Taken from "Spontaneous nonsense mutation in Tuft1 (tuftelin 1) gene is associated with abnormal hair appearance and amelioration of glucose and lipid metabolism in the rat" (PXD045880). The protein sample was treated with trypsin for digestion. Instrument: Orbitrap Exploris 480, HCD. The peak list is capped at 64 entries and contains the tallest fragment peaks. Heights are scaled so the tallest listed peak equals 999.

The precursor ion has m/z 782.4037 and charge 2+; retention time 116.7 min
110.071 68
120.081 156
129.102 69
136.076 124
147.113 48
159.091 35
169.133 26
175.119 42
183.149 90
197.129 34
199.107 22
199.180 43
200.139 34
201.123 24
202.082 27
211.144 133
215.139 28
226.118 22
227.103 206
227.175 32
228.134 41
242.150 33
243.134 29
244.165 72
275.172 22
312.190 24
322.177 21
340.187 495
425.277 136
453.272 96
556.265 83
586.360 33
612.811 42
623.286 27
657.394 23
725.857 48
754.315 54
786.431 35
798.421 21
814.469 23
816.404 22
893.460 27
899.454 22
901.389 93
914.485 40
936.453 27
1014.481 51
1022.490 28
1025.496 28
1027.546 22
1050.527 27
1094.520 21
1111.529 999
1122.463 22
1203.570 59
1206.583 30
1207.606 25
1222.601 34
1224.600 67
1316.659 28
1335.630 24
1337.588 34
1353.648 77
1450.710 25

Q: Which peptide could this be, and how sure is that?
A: LPEIPLFMMETSR
Confidence: 0.99
Lower-ranked matches: none

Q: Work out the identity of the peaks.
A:
175.119	y1 +R
623.286	y5
754.315	y6 +M
901.389	y7 +F
1014.481	y8 +L
1111.529	y9 +P
556.265	y9^2
1224.600	y10 +I
612.811	y10^2
1353.648	y11 +E
1450.710	y12 +P
725.857	y12^2
211.144	b2 +LP
340.187	b3 +E
453.272	b4 +I
1094.520	y9-NH3
1206.583	y10-H2O
1207.606	y10-NH3
1335.630	y11-H2O
322.177	b3-H2O
183.149	a2
312.190	a3
425.277	a4
199.107	internal-PE-CO
215.139	internal-EI-CO
227.103	internal-PE
243.134	internal-EI
120.081	imm F

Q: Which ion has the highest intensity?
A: m/z 1111.529: y9, the last 9 residues (PLFMMETSR), charge 1+.

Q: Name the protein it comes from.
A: Dehydrogenase/reductase SDR family member 7-like (LOC120093108, M0R4N4), residues 254 to 266.